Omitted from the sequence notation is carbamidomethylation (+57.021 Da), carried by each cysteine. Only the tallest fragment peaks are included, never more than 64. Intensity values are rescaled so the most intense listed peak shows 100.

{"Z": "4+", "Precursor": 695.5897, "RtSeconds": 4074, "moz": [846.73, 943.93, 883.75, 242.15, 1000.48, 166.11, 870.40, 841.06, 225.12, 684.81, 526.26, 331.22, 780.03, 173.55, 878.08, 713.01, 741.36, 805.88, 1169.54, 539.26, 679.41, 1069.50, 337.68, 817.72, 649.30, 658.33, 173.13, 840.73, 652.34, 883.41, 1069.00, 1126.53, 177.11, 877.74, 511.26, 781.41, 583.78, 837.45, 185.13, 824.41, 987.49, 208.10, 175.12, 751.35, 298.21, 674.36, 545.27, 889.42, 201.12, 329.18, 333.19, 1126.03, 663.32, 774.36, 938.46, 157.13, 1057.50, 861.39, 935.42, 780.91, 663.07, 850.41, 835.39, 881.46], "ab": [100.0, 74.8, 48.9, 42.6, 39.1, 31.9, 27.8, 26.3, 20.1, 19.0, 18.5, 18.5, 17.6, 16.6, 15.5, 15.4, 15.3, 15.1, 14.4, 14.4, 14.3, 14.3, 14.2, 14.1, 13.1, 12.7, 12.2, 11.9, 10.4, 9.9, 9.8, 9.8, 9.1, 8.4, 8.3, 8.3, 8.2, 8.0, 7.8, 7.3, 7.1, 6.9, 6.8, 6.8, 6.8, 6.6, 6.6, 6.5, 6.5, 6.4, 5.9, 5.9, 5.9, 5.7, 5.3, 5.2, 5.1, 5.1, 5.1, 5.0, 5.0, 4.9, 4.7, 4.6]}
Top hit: LQSLSNHLFEELAMDVYDEVDRR (99%)
Mods: none
Elemental formula: C120H187N33O41S
Bonds covered: 18 of 22
Species: Mus musculus
Explained peaks: 846.73 (y21+++), 943.93 (y15++), 242.15 (b2), 1000.48 (y16++), 166.11 (y2++), 870.40 (y14++), 225.12 (b2-NH3), 684.81 (y11++), 526.26 (y8++), 331.22 (y2), 780.03 (y19+++), 713.01 (y17+++), 741.36 (y12++), 805.88 (y13++), 1169.54 (y19++), 1069.50 (y17++ 13C), 337.68 (y5++), 817.72 (y20+++), 649.30 (y10++), 173.13 (internal-SL-CO), 1069.00 (y17++), 1126.53 (y18++ 13C), 583.78 (y9++), 185.13 (internal-LA), 175.12 (y1), 674.36 (y5), 889.42 (y22+++), 201.12 (internal-SL), 329.18 (b3), 1126.03 (y18++), 157.13 (internal-LA-CO), 861.39 (y14-H2O++), 935.42 (y7-NH3)

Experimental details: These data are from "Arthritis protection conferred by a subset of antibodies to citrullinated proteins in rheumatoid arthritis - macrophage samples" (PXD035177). The sample under study is from Mus musculus. Conditions of this sample: material: macrophage protein extract; treatment: LPS stimulation overnight; dose: 500 ng/ml LPS; extract: immunoprecipitation with biotinylated monoclonal antibody. Digested with trypsin. Which instrument and fragmentation? Orbitrap Fusion Lumos and HCD.